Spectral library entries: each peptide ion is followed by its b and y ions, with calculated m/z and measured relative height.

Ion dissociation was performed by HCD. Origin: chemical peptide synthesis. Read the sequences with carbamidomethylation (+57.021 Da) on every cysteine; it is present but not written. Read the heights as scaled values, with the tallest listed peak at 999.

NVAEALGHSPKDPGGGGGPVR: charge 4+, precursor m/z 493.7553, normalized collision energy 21
[
(186.124; 220) y3(2+)
(214.119; 110) b2
(285.156; 10) b3
(371.240; 20) y3
(377.204; 30) y9(2+)
(428.262; 10) y4
(485.235; 110) b5
(496.579; 20) b16(3+)
(520.274; 40) y17(3+)
(547.291; 10) y12(2+)
(563.289; 80) y18(3+)
(586.968; 999) y19(3+)
(599.326; 10) y7
(619.990; 40) y20(3+)
(687.344; 10) b14(2+)
(687.847; 20) y15(2+)
(744.365; 10) b16(2+)
]

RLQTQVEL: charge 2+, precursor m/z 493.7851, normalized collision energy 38
[
(132.102; 539) y1
(261.145; 30) y2
(270.192; 110) b2
(398.251; 260) b3
(499.299; 230) b4
(627.357; 999) b5
(726.426; 290) b6
(855.468; 160) b7
]

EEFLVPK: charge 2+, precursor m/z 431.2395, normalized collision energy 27
[
(147.113; 90) y1
(244.166; 999) y2
(259.092; 60) b2
(302.197; 90) y5(2+)
(343.234; 420) y3
(406.161; 20) b3
(456.318; 120) y4
(603.386; 210) y5
(732.429; 20) y6
]

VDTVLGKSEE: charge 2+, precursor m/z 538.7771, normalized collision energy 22
[
(148.060; 709) y1
(215.103; 290) b2
(316.150; 280) b3
(415.219; 220) b4
(431.729; 130) y8(2+)
(492.230; 60) y4
(528.303; 170) b5
(549.251; 799) y5
(662.336; 999) y6
(761.404; 250) y7
(862.452; 450) y8
(929.494; 260) b9
(977.479; 130) y9
]

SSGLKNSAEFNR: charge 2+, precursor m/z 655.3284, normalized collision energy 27
[
(175.071; 30) b2
(175.119; 70) y1
(232.093; 250) b3
(289.162; 40) y2
(345.177; 200) b4
(419.196; 20) y7(2+)
(436.230; 150) y3
(473.272; 60) b5
(483.244; 310) y8(2+)
(539.786; 80) y9(2+)
(565.273; 80) y4
(568.296; 370) y10(2+)
(587.315; 110) b6
(611.812; 180) y11(2+)
(636.310; 150) y5
(674.347; 50) b7
(723.342; 390) y6
(745.384; 20) b8
(837.385; 999) y7
(874.427; 70) b9
(965.480; 420) y8
(1021.495; 20) b10
(1078.564; 20) y9
(1135.585; 60) y10
]

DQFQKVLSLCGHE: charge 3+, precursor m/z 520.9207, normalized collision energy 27
[
(148.060; 90) y1
(244.093; 549) b2
(251.589; 40) y4(2+)
(285.119; 90) y2
(308.131; 80) y5(2+)
(324.161; 40) b5(2+)
(342.141; 140) y3
(351.647; 100) y6(2+)
(373.695; 60) b6(2+)
(391.161; 60) b3
(408.189; 90) y7(2+)
(430.237; 30) b7(2+)
(473.753; 30) b8(2+)
(502.171; 509) y4
(519.220; 110) b4
(521.771; 180) y9(2+)
(585.800; 160) y10(2+)
(615.255; 280) y5
(647.315; 130) b5
(659.335; 999) y11(2+)
(702.288; 879) y6
(746.383; 380) b6
(815.372; 280) y7
(859.467; 50) b7
(914.440; 80) y8
(946.499; 40) b8
(1042.535; 70) y9
]

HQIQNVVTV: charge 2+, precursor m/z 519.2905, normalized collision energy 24
[
(118.086; 210) y1
(219.134; 849) y2
(254.137; 10) b4(2+)
(266.125; 20) b2
(311.159; 80) b5(2+)
(318.202; 80) y3
(360.693; 410) b6(2+)
(379.209; 20) b3
(410.227; 170) b7(2+)
(460.751; 430) b8(2+)
(507.267; 40) b4
(621.310; 250) b5
(659.372; 20) y6
(720.379; 649) b6
(819.447; 999) b7
(920.495; 70) b8
]

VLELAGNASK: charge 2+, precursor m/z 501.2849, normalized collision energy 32
[
(147.113; 30) y1
(213.160; 500) b2
(234.145; 80) y2
(305.182; 70) y3
(342.202; 190) b3
(419.225; 60) y4
(476.246; 310) y5
(547.283; 549) y6
(660.367; 500) y7
(789.410; 999) y8
(902.494; 190) y9
]

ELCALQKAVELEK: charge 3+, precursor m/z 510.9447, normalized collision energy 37
[
(147.113; 669) y1
(243.134; 230) b2
(276.155; 390) y2
(389.239; 390) y3
(408.745; 110) y7(2+)
(472.774; 40) y8(2+)
(518.282; 539) y4
(529.316; 290) y9(2+)
(564.835; 370) y10(2+)
(617.350; 500) y5
(644.850; 340) y11(2+)
(688.388; 999) y6
(816.483; 739) y7
(944.541; 300) y8
(1057.625; 140) y9
]

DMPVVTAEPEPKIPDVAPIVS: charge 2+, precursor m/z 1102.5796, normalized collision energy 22
[
(205.118; 40) y2
(344.127; 90) b3
(415.255; 999) y4
(443.196; 140) b4
(486.292; 230) y5
(542.264; 260) b5
(643.312; 130) b6
(714.349; 120) b7
(797.440; 200) y8
(843.392; 659) b8
(859.937; 80) b16(2+)
(895.456; 260) b17(2+)
(943.982; 180) b18(2+)
(979.546; 300) y19(2+)
(1000.524; 400) b19(2+)
(1050.058; 579) b20(2+)
(1069.487; 60) b10
(1135.672; 80) y11
(1361.767; 430) y13
]

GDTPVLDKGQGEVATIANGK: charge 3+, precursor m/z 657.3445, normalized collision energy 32
[
(147.113; 355) y1
(173.056; 92) b2
(204.134; 210) y2
(274.103; 210) b3
(302.177; 39) y6(2+)
(318.177; 289) y3
(371.156; 39) b4
(389.214; 526) y4
(502.298; 289) y5
(603.346; 539) y6
(636.849; 237) y13(2+)
(648.825; 79) b13(2+)
(674.383; 920) y7
(694.362; 342) y14(2+)
(750.904; 999) y15(2+)
(773.452; 329) y8
(800.439; 500) y16(2+)
(848.965; 828) y17(2+)
(899.489; 145) y18(2+)
(902.494; 53) y9
(959.516; 210) y10
(1011.511; 66) b10
(1144.596; 210) y12
]

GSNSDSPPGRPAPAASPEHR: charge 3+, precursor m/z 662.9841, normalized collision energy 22
[
(346.136; 100) b4
(432.720; 160) y8(2+)
(461.163; 190) b5
(478.215; 180) b10(2+)
(516.765; 110) y10(2+)
(538.273; 40) y4
(548.195; 210) b6
(562.260; 180) b12(2+)
(610.786; 20) b13(2+)
(625.305; 40) y5
(646.305; 40) b14(2+)
(671.852; 110) y13(2+)
(681.823; 80) b15(2+)
(696.342; 30) y6
(720.379; 999) y14(2+)
(725.339; 20) b16(2+)
(763.895; 639) y15(2+)
(767.379; 20) y7
(821.408; 280) y16(2+)
(838.387; 40) b18(2+)
(864.432; 140) y8
(864.924; 230) y17(2+)
(955.423; 90) b10
(1032.522; 80) y10
(1123.513; 50) b12
]

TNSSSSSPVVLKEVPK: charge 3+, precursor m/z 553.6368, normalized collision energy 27
[
(147.113; 30) y1
(216.098; 400) b2
(244.166; 210) y2
(303.130; 90) b3
(343.234; 40) y3
(406.766; 20) y7(2+)
(472.277; 30) y4
(504.826; 210) y9(2+)
(548.342; 110) y10(2+)
(591.858; 230) y11(2+)
(600.372; 60) y5
(635.374; 659) y12(2+)
(678.890; 400) y13(2+)
(722.406; 999) y14(2+)
(779.428; 70) y15(2+)
(812.524; 70) y7
(911.592; 10) y8
(1008.645; 160) y9
(1095.677; 30) y10
]